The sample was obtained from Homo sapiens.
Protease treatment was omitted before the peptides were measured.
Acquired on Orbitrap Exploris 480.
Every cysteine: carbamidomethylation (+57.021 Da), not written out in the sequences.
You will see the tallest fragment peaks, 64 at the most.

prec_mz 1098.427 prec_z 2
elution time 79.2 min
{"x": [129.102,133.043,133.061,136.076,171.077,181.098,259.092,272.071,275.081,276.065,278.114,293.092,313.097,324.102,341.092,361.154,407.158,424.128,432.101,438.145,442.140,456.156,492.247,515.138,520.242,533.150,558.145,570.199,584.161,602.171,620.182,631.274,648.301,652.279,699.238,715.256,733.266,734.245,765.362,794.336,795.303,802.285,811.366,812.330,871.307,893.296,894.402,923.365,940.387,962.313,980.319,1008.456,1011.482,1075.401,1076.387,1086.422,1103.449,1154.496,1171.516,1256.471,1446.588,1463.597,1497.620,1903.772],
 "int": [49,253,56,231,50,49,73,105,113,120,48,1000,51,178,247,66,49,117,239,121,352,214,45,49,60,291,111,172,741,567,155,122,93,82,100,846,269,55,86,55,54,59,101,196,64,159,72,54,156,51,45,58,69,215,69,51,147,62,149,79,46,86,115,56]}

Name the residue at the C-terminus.
Asparagine (N)

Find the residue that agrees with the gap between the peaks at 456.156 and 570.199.
The gap is 114.043, which matches asparagine (N), residue mass 114.043.

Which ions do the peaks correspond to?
{"y2": 293.09, "b6-H2O": 715.26, "b5-H2O": 602.17, "b4": 533.15, "b6": 733.27, "imm. C(cam)": 133.04, "b3": 432.10, "imm. Y": 136.08, "b9-H2O": 1075.40, "y3": 456.16, "y6": 812.33, "int YC": 324.10, "y4": 570.20, "b7": 893.30, "y7": 940.39, "b5": 620.18, "y8": 1103.45, "y3-H2O": 438.15, "y2-NH3": 276.07, "b12": 1497.62, "y2-H2O": 275.08, "b2": 272.07, "y5": 699.24, "y11": 1463.60, "b10": 1256.47, "b9-NH3": 1076.39, "int SIC": 361.15, "int LENY": 520.24, "y1": 133.06, "b15": 1903.77, "y7-NH3": 923.37, "y6-NH3": 795.30, "b8-H2O": 962.31, "y8-NH3": 1086.42, "int ENY": 407.16, "b4-H2O": 515.14, "int NY": 278.11, "int SLYQ": 492.25}

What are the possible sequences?
[Gln->pyro-Glu]-QCCTSICSLYQLENYCN - near certain, 99%